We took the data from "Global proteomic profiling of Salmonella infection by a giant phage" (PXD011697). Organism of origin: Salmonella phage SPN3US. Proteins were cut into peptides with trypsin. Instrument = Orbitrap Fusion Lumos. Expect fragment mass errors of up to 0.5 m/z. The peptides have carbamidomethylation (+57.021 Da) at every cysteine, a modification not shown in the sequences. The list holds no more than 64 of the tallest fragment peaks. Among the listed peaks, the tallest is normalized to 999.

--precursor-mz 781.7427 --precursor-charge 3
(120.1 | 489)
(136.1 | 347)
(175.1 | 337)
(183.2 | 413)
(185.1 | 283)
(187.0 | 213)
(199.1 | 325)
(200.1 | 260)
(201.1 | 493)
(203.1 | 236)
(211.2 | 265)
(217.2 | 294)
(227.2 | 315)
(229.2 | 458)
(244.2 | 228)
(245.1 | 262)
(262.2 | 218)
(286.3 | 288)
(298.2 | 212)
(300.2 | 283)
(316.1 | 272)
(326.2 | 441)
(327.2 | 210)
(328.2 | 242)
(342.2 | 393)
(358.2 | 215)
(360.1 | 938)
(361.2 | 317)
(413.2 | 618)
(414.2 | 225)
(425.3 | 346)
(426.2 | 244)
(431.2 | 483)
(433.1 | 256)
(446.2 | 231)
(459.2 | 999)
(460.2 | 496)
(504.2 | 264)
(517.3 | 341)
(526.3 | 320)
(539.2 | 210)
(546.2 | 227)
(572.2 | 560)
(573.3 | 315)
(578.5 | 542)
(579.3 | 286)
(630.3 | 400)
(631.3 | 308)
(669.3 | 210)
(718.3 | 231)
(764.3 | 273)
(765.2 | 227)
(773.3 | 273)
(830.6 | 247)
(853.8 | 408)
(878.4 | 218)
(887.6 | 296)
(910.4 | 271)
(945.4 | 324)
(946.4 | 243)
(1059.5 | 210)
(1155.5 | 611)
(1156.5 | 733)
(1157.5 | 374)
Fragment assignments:
459.2 → b4
360.1 → b3
1155.5 → y11
572.2 → b5
578.5 → y11(2+)
120.1 → F immonium
630.3 → y6
517.3 → y5
175.1 → y1
945.4 → y9
361.2 → b3 isotope
217.2 → a2
245.1 → b2
830.6 → y8
946.4 → y9 isotope
446.2 → y4
244.2 → y2-18
262.2 → y2
358.2 → y3-17
Call: (+26)-AFDVLSDDDALPLDSLLAAISR
Assignment confidence: probable
Alternatives: -
Monoisotopic mass: 2342.2006 Da
Precursor error: +2.4 ppm
Matched intensity: 35%
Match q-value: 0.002